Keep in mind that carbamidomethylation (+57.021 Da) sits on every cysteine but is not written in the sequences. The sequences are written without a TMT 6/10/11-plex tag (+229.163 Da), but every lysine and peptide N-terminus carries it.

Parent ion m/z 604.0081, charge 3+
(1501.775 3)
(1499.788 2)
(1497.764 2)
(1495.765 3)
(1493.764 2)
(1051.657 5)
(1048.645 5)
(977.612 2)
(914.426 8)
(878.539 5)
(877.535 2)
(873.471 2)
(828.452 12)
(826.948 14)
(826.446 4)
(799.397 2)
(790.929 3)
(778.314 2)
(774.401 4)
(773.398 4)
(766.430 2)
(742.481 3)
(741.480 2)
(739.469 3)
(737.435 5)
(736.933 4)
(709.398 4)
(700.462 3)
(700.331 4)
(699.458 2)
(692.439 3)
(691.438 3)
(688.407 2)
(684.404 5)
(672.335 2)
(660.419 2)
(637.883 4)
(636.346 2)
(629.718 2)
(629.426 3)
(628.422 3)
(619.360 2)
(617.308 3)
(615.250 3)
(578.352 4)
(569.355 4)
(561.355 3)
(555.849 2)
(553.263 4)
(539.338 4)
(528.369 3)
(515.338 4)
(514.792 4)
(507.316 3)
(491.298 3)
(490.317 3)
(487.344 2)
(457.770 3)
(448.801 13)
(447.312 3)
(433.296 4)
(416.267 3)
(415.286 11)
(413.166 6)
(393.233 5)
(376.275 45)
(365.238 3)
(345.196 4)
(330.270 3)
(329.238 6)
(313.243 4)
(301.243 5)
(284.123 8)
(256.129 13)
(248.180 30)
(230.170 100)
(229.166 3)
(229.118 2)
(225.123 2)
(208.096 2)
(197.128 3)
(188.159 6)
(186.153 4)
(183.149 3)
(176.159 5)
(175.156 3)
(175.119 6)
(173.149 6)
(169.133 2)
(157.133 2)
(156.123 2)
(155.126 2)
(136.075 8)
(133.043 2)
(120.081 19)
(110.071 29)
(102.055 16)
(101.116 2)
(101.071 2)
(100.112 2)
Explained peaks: 376.28 [y1 +K]; 539.34 [y2 +Y]; 448.80 [y3^2+ +K]; 555.85 [y5^2+ +VD]; 709.40 [y7^2+ +CF]; 393.23 [b1 +Y]; 553.26 [b2 +C]; 700.33 [b3 +F]; 799.40 [b4 +V]; 914.43 [b5 +D]; 636.35 [b6^2+ +K]; 365.24 [a1]; 672.34 [a3]; 120.08 [immonium F]; 133.04 [immonium C(cam)]; 136.08 [immonium Y]; 230.17 [whole tag]
Sequences that fit:
1. YCFVDKYK - almost certain, 99%
PTMs: only the fixed ones; Elemental formula: C77[13C]12H135N14[15N]3O20S; Theoretical neutral mass: 1809.0104 Da; Intensity explained: 38%; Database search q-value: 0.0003; Protein match: Ribonucleoprotein PTB-binding 1 (Raver1, Q9CW46); Location: 86-93; Observed mass: 1809.002 Da

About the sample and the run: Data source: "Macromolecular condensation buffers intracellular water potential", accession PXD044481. Source species: Mus musculus. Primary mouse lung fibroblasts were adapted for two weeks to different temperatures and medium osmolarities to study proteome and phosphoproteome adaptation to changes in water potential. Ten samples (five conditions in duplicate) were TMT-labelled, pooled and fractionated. Conditions of this sample: material: primary lung fibroblasts; tmt channels: control, hypoosmotic, hyperosmotic, low temperature, high temperature (duplicates) mixed in one run. Protein digestion was performed with trypsin. Mass spectrometer Q Exactive, fragmentation HCD.